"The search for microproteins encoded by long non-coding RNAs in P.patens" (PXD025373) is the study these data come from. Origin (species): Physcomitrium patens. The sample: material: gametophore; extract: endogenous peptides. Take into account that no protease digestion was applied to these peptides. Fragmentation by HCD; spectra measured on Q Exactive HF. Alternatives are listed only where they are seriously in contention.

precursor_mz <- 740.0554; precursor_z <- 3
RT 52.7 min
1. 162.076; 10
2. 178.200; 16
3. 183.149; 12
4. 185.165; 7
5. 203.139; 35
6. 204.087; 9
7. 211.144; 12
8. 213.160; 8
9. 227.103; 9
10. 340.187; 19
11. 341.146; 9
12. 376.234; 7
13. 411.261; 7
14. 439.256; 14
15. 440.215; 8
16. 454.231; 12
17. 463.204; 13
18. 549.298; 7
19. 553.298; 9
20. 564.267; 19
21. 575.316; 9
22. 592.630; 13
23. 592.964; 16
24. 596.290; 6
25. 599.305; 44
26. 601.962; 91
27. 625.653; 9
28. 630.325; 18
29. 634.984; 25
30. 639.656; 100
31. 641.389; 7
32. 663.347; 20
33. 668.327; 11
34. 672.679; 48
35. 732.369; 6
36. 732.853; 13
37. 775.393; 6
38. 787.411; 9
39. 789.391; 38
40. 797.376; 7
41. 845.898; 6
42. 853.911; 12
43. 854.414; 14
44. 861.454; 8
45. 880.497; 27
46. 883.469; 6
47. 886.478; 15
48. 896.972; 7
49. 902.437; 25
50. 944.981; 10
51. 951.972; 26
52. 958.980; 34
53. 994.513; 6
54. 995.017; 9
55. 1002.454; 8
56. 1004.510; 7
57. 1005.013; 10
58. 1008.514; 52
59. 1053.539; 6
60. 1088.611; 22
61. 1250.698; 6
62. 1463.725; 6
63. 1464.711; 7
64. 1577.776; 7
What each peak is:
203.14 y2+ +LA
641.39 y6+
1088.61 y10+
1004.51 y18++
211.14 b2+ +LP
454.23 b4+ +NE
553.30 b5+ +V
668.33 b6+ +D
1002.45 b9+ +GNY
1577.78 b14+
789.39 b14++
902.44 b16++ +PE
958.98 b17++ +L
1008.51 b18++ +V
183.15 a2+
340.19 PEL internal
341.15 PNE internal
439.26 PELV internal
440.22 PNEV internal
1005.01 y18++ isotope
Top candidate: LPNEVDGNYKPNVHPELVLA, probability 99%
PTMs: none | Molecular formula: C100H156N26O31 | Calculated mass: 2217.1430 Da | Error: +0.6 ppm | Share of listed intensity explained: 33% | Bond coverage: 10 of 19 | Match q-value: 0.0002 | Neutral mass: 2217.144 Da | Order not shown by the fragments: L1-P2, N3-E4, G7-Y9, P11-H14, P15-E16, L19-A20